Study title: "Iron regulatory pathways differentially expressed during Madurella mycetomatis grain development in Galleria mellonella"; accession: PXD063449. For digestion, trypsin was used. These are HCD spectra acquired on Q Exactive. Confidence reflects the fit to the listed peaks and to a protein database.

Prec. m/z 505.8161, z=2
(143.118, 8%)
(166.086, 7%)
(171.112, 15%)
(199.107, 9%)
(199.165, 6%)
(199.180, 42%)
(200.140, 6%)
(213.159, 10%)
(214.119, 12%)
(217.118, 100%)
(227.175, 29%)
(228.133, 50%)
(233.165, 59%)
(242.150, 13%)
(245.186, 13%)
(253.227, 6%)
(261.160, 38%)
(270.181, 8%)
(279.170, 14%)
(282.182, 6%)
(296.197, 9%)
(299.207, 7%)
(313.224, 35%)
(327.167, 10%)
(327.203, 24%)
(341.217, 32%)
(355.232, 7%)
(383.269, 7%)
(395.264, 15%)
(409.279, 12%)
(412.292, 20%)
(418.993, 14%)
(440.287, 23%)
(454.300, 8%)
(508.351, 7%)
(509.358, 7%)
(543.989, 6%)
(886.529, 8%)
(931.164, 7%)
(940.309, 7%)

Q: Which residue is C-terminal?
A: T, threonine.

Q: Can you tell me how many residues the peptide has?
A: 10 residues in total.

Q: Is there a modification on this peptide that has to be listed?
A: No, nothing to report.

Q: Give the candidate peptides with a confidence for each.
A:
- LGGLVILQPT - 0.99

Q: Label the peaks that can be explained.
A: 143.118 = a2; 171.112 = b2; 199.107 = y2-H2O; 200.140 = a3; 217.118 = y2; 228.133 = b3; 270.181 = GLV internal; 313.224 = a4; 327.167 = y3-H2O; 327.203 = GGLV internal; 341.217 = b4; 355.232 = ILQ internal; 412.292 = a5; 440.287 = b5; 454.300 = VILQ internal

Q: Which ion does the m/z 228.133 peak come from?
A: The m/z 228.133 peak is b3, meaning the first 3 residues (LGG), charge 1+.

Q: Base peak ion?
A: The signal at m/z 217.118 corresponds to y2, namely the last 2 residues (PT), charge 1+.

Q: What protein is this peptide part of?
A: Importin subunit beta-3 (MMYC01_207965, A0A175VUR9), residues 361 to 370.